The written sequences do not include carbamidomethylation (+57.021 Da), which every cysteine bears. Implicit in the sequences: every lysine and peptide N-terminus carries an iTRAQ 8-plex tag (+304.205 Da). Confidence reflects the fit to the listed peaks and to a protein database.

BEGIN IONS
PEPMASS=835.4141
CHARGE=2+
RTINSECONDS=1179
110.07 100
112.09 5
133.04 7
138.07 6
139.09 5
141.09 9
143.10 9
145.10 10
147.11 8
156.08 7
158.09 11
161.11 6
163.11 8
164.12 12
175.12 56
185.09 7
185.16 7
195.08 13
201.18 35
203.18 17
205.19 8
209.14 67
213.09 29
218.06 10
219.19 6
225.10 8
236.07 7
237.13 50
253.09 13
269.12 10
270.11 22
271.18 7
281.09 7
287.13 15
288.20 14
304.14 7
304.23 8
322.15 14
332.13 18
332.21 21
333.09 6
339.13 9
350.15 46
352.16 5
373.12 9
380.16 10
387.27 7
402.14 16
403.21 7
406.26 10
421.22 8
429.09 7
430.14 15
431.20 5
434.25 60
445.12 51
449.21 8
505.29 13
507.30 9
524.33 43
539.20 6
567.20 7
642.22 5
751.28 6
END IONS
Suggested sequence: EAPDGCPDHVLR, 99%
Modifications: only the fixed ones | Formula: C63[13C]7H112N21[15N]O23S | Calculated mass: 1668.8197 Da | Explained intensity: 44% | Bond coverage: 6 of 11 | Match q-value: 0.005 | Neutral mass: 1668.814 Da
Peak labels:
y1	175.12
y2	288.20
y3	387.27
y4	524.33
b1	434.25
b2	505.29
y1-17	158.09
y2-17	271.18
y4-17	507.30
a1	406.26
int(PDG)	270.11
int(DGC)	333.09
int(PDH)	350.15
int(DHV)	352.16
int(CPD)	373.12
int(PDGC)	430.14
int(PDHV)	449.21
int(PDGCPD)	642.22
H immonium	110.07
R-17 immonium	112.09
C(cam) immonium	133.04

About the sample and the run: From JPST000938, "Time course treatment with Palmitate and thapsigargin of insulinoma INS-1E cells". Species of origin: Rattus rattus. Experimental condition: material: INS-1E insulinoma cells; strain: INS-1E. Protease: trypsin. Mass spectrometer LTQ Orbitrap Velos, fragmentation HCD.